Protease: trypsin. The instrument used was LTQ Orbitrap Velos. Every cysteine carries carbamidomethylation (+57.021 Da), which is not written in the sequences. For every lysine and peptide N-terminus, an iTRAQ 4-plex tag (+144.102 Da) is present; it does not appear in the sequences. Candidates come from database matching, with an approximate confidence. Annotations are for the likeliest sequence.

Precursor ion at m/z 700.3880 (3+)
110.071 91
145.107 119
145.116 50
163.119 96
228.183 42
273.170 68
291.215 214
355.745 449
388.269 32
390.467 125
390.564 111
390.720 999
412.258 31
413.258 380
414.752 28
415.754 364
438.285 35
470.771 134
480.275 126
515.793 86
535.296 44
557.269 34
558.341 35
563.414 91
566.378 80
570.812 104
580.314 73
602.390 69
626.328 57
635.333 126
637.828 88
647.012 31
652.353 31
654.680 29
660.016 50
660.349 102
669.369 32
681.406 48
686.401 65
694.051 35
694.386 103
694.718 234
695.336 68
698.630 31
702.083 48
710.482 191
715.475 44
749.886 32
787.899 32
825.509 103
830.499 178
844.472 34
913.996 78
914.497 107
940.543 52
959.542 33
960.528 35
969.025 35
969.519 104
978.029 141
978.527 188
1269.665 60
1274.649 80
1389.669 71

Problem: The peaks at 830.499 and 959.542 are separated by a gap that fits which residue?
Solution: It works out to 129.043, which fits glutamate (E) (residue mass 129.043).

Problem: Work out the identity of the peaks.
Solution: 291.215 = y1, 563.414 = y2, 710.482 = y3, 355.745 = y3(2+), 825.509 = y4, 413.258 = y4(2+), 940.543 = y5, 470.771 = y5(2+), 535.296 = y6(2+), 570.812 = y7(2+), 1269.665 = y8, 635.333 = y8(2+), 913.996 = y12(2+), 273.170 = b1, 602.390 = b3, 715.475 = b4, 830.499 = b5, 415.754 = b5(2+), 959.542 = b6, 480.275 = b6(2+), 515.793 = b7(2+), 580.314 = b8(2+), 1274.649 = b9, 637.828 = b9(2+), 1389.669 = b10, 695.336 = b10(2+), 626.328 = y8-H2O(2+), 694.386 = parent-H2O(3+), 694.718 = parent-NH3(3+), 558.341 = int. GKLD, 914.497 = y12(2+) iso1

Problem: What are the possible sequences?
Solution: QGKLDEAEDDFKK, probability 0.99

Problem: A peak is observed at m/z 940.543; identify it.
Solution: The peak at m/z 940.543 is y5: the last 5 residues (DDFKK), charge 1+.

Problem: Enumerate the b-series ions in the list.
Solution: b1, b3, b4, b5, b6, b7, b8, b9 and b10.

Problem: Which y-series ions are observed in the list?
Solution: y1, y2, y3, y4, y5, y6, y7, y8 and y12.